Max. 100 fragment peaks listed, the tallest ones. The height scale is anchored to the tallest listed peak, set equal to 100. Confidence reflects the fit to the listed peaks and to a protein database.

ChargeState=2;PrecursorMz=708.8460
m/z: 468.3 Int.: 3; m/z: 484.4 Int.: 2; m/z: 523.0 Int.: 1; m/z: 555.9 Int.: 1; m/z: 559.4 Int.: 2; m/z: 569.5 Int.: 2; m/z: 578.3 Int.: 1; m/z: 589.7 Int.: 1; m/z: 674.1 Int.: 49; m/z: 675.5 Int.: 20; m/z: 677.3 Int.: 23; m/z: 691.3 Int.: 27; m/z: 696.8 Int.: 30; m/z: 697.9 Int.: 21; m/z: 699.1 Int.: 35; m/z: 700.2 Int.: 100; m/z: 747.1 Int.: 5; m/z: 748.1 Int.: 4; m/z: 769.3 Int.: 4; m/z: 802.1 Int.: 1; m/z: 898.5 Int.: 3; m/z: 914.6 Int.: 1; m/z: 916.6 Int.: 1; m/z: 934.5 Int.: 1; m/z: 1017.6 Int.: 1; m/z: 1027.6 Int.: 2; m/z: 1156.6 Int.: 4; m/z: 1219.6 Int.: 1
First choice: QK[+4.0251]EEEEATASER[+6.0201] (confidence 95%)
Calculated monoisotopic mass: 1415.6774 Da | Mass error: +0.1 ppm | Explained intensity: 33% | Bond coverage: 5 of 11 | Organism: Homo sapiens | Observed mass: 1415.677 Da
Explained peaks:
precursor-H2O++ 700.2
y7 769.3
y10 1156.6
y4 468.3
y8 898.5
y9 1027.6

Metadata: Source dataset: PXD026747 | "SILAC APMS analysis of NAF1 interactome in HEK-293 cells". Sample: Homo sapiens. Digestion: trypsin. The instrument in this experiment was LTQ Orbitrap Elite. Fragments were measured at unit resolution, so match them within 0.5 m/z.